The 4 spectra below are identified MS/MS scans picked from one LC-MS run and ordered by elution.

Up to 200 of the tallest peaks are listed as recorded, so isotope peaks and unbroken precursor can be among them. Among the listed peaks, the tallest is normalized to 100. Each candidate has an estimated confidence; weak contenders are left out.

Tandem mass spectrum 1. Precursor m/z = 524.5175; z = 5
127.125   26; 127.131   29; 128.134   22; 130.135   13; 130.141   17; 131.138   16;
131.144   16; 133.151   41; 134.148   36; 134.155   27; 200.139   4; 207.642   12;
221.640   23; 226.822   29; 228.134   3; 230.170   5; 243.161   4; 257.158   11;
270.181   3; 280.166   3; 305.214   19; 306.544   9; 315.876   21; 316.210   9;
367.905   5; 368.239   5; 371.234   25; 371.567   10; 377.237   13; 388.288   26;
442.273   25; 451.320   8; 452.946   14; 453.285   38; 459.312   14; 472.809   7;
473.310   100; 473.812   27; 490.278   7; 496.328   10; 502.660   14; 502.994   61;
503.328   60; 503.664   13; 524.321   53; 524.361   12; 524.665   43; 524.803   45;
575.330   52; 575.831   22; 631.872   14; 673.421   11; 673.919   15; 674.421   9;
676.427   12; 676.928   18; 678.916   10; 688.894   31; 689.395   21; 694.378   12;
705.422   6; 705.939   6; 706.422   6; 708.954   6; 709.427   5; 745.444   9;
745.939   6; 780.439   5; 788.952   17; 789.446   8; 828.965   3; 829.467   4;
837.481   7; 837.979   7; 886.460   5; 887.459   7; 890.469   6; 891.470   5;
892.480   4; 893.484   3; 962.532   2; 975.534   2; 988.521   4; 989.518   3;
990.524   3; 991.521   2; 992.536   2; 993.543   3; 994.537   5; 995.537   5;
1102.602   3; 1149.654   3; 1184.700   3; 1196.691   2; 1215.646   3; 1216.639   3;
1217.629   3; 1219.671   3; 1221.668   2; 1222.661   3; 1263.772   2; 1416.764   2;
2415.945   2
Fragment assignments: 490.278 = y5^2, 1149.654 = y7, 575.330 = y7^2, 631.872 = y8^2, 688.894 = y9^2, 788.952 = y11^2, 837.481 = y12^2, 442.273 = b1, 221.640 = b1^2, 257.158 = b2^2, 473.310 = b3^2, 315.876 = b3^3, 377.237 = b5^3, 678.916 = b7^2, 452.946 = b7^3, 705.422 = y3-NH3, 780.439 = y11-NH3^2, 828.965 = y12-NH3^2, 200.139 = int. IN-CO, 228.134 = int. IN, 305.214 = intact tag, 127.125 = reporter ion, 127.131 = reporter ion, 128.134 = reporter ion, 130.135 = reporter ion, 130.141 = reporter ion, 131.138 = reporter ion, 131.144 = reporter ion, 133.151 = reporter ion, 134.148 = reporter ion, 134.155 = reporter ion, 316.210 = b3^3 isotope, 473.812 = b3^2 isotope, 575.831 = y7^2 isotope, 689.395 = y9^2 isotope, 829.467 = y12-NH3^2 isotope, 837.979 = y12^2 isotope
Interpretation: (tmtpro)-HAK(tmtpro)PSINIGIQEK(tmtpro)DR
Probability correct: 99%
PTMs: a TMTpro tag on the N-terminus, a TMTpro tag on K3 and a TMTpro tag on K13
Bond coverage: 9 of 14
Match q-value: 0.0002
Neutral mass: 2617.551 Da
Order not fixed by the main ion series: G9-I10, Q11-R15

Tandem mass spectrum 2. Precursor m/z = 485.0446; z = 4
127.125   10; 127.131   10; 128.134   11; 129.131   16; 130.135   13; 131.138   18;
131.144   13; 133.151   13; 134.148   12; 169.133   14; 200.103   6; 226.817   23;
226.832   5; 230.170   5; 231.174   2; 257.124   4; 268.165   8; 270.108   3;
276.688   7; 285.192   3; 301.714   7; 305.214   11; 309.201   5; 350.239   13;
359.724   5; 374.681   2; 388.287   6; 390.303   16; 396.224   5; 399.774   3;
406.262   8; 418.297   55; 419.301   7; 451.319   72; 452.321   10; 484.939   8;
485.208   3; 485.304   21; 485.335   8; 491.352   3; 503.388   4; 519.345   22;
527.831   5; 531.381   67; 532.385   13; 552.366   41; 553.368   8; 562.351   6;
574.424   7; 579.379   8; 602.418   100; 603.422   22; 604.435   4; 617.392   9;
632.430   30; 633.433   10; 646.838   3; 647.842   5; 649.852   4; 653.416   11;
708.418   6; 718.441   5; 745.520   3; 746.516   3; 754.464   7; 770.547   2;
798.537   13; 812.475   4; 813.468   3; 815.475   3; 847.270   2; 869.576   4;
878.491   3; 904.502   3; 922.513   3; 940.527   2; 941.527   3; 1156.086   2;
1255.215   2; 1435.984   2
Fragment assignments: 451.319 = y1, 552.366 = y2, 276.688 = y2^2, 653.416 = y3, 754.464 = y4, 940.527 = y6, 418.297 = b1, 531.381 = b2, 602.418 = b3, 798.537 = b5, 869.576 = b6, 922.513 = y6-H2O, 390.303 = a1, 503.388 = a2, 574.424 = a3, 770.547 = a5, 200.103 = int. AQ, 257.124 = int. AQG, 268.165 = int. APV, 396.224 = int. PVAQ, 305.214 = intact tag, 127.125 = reporter ion, 127.131 = reporter ion, 128.134 = reporter ion, 129.131 = reporter ion, 130.135 = reporter ion, 131.138 = reporter ion, 131.144 = reporter ion, 133.151 = reporter ion, 134.148 = reporter ion, 419.301 = b1 isotope, 452.321 = y1 isotope, 532.385 = b2 isotope, 553.368 = y2 isotope, 603.422 = b3 isotope
Interpretation: (tmtpro)-ILAPVAQGETTTK(tmtpro)
Probability correct: 99%
PTMs: a TMTpro tag on the N-terminus and a TMTpro tag on K13
Bond coverage: 10 of 12
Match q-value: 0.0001
Neutral mass: 1936.149 Da
Order not fixed by the main ion series: P4-V5, G8-E9

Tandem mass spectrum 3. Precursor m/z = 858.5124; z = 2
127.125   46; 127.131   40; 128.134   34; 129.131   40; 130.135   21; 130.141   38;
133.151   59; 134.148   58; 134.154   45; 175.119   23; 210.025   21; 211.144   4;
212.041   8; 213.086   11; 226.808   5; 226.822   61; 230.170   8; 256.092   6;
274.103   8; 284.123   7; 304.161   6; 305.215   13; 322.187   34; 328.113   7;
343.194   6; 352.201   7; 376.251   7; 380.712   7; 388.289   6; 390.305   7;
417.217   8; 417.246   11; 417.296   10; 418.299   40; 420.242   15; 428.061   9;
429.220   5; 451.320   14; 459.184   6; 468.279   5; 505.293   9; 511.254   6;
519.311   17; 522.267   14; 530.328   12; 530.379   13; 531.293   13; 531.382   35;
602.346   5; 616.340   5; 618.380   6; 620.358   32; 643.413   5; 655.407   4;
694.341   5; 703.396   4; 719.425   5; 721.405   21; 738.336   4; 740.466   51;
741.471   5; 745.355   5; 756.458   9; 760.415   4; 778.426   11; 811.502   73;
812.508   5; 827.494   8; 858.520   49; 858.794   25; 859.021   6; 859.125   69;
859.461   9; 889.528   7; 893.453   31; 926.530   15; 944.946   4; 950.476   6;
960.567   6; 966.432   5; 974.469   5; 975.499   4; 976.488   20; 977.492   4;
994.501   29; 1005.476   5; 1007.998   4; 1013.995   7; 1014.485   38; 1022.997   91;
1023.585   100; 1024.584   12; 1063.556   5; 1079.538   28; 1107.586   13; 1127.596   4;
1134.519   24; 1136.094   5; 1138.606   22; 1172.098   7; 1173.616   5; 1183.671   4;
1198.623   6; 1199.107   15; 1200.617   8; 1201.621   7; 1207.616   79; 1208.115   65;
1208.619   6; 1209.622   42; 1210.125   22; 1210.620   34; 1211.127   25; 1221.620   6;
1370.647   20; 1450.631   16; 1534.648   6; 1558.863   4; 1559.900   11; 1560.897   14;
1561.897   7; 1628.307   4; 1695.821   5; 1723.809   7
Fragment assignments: 451.320 = y1, 655.407 = y3, 756.458 = y4, 827.494 = y5, 376.251 = b1, 505.293 = b2, 618.380 = b3, 719.425 = b4, 889.528 = b6, 960.567 = b7, 305.215 = intact tag, 127.125 = reporter ion, 127.131 = reporter ion, 128.134 = reporter ion, 129.131 = reporter ion, 130.135 = reporter ion, 130.141 = reporter ion, 133.151 = reporter ion, 134.148 = reporter ion, 134.154 = reporter ion
Interpretation: (tmtpro)-AEITGLATGFK(tmtpro)
Probability correct: 90%
PTMs: a TMTpro tag on the N-terminus and a TMTpro tag on K11
Bond coverage: 8 of 10
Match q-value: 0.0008
Neutral mass: 1715.010 Da
Order not fixed by the main ion series: G5-L6, G9-F10
Likely interfering peptide: (tmtpro)-LIPPSQTFPRPAPMSEAEFR (3+), giving 175.119 = y1, 322.187 = y2, 522.267 = y4, 531.382 = b2, 738.336 = y6, 966.432 = y8, 1134.519 = y10

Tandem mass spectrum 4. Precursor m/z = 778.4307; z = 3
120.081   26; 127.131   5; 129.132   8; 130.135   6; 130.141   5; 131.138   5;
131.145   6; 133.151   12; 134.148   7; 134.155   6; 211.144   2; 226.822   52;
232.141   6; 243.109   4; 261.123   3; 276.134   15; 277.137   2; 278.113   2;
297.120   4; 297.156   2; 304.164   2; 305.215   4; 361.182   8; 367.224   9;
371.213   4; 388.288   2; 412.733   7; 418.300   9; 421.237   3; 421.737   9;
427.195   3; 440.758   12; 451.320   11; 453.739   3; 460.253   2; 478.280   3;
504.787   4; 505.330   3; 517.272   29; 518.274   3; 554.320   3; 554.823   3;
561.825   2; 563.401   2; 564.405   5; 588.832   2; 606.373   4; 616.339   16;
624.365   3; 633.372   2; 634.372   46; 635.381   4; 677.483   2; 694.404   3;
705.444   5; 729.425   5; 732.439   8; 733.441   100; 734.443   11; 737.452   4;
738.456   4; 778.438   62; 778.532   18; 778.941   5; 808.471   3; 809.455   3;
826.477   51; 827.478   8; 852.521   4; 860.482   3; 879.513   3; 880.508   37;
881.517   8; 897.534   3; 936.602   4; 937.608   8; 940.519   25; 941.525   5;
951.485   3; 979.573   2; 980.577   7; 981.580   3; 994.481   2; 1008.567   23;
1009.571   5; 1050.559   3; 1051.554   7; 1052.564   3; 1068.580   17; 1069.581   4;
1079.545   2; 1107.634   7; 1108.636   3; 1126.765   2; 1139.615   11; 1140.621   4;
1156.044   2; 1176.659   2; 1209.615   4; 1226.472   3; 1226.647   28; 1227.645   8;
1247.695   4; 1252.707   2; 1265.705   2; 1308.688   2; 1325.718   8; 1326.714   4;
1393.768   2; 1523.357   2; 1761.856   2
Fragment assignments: 232.141 = y2, 361.182 = y3, 460.253 = y4, 517.272 = y5, 616.339 = y6, 729.425 = y7, 826.477 = y8, 940.519 = y9, 1068.580 = y10, 1139.615 = y11, 1226.647 = y12, 1325.718 = y13, 418.300 = b1, 505.330 = b2, 634.372 = b3, 733.441 = b4, 880.508 = b5, 1008.567 = b6, 1107.634 = b7, 1265.705 = b9, 1393.768 = b10, 808.471 = y8-H2O, 809.455 = y8-NH3, 1050.559 = y10-H2O, 1051.554 = y10-NH3, 1209.615 = y12-NH3, 1308.688 = y13-NH3, 1176.659 = b8-H2O, 1247.695 = b9-H2O, 606.373 = a3, 705.444 = a4, 980.577 = a6, 211.144 = int. PL, 243.109 = int. QN, 276.134 = int. FQ, 120.081 = immonium F, 305.215 = intact tag, 127.131 = reporter ion, 129.132 = reporter ion, 130.135 = reporter ion, 130.141 = reporter ion, 131.138 = reporter ion, 131.145 = reporter ion, 133.151 = reporter ion, 134.148 = reporter ion, 134.155 = reporter ion, 277.137 = int. FQ isotope, 518.274 = y5 isotope, 635.381 = b3 isotope, 734.443 = b4 isotope, 827.478 = y8 isotope, 881.517 = b5 isotope, 941.525 = y9 isotope, 981.580 = a6 isotope, 1009.571 = b6 isotope, 1052.564 = y10-NH3 isotope, 1069.581 = y10 isotope, 1108.636 = b7 isotope, 1140.621 = y11 isotope, 1227.645 = y12 isotope, 1326.714 = y13 isotope
Interpretation: (tmtpro)-LSEVFQVSAQNPLVGVEGR
Probability correct: 99%
PTMs: a TMTpro tag on the N-terminus
Bond coverage: 17 of 18
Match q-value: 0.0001
Neutral mass: 2332.270 Da
Order not fixed by the main ion series: G18-R19

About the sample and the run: The analysed material came from Bdellovibrio bacteriovorus HD100. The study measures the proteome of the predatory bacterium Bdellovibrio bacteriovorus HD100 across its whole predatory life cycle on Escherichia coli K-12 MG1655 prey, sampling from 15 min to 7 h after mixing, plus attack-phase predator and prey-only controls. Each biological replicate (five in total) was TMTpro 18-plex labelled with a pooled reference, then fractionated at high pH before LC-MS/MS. The sample: strain: HD100 and K-12 MG1655; material: cell pellet; genotype: wild type; medium: Ca/HEPES buffer. The digestion used trypsin. Data were collected on Orbitrap Fusion Lumos.